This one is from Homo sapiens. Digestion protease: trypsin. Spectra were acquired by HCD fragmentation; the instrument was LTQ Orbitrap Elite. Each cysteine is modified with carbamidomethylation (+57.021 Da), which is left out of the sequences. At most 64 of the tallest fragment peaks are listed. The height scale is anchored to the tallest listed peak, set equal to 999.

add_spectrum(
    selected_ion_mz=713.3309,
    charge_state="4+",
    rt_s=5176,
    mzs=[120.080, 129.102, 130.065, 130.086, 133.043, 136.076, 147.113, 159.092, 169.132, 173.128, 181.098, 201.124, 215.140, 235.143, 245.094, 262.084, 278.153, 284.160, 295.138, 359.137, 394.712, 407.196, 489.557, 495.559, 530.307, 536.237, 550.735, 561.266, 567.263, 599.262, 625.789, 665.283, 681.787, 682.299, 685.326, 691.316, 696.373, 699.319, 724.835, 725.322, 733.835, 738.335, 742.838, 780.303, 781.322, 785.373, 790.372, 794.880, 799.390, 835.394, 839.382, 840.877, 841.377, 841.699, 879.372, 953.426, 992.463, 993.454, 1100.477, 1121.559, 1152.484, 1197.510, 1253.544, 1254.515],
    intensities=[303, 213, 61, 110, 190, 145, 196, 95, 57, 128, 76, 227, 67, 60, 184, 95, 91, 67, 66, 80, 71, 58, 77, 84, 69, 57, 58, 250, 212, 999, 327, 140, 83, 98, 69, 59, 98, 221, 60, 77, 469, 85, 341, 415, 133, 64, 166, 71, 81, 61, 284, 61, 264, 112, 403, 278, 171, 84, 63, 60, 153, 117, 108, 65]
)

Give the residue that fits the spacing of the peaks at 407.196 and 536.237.
Subtraction gives 129.041, which matches the residue mass of glutamate (E) (129.043).

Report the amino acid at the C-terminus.
Lysine, symbol K.

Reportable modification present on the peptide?
Modifications to report: none.

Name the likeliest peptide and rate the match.
KADVQAHGEGQEFSITCLVDEEEMK
Certainty: very strong

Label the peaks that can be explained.
147.11  y1
278.15  y2
407.20  y3
536.24  y4
665.28  y5
780.30  y6
879.37  y7
992.46  y8
1152.48  y9
1253.54  y10
561.27  b11^2
625.79  b12^2
699.32  b13^2
742.84  b14^2
495.56  b14^3
799.39  b15^2
129.10  y1-H2O
130.09  y1-NH3
790.37  b8-NH3
733.84  b14-H2O^2
173.13  internal SI-CO
201.12  internal SI
215.14  internal IT
262.08  internal TC
120.08  F immonium
133.04  C(cam) immonium

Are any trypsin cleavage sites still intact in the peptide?
After K1; 1 in total.

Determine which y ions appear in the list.
y1, y2, y3, y4, y5, y6, y7, y8, y9 and y10.

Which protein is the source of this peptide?
Inter-alpha-trypsin inhibitor heavy chain H1 (ITIH1, P19827), residues 524 to 548.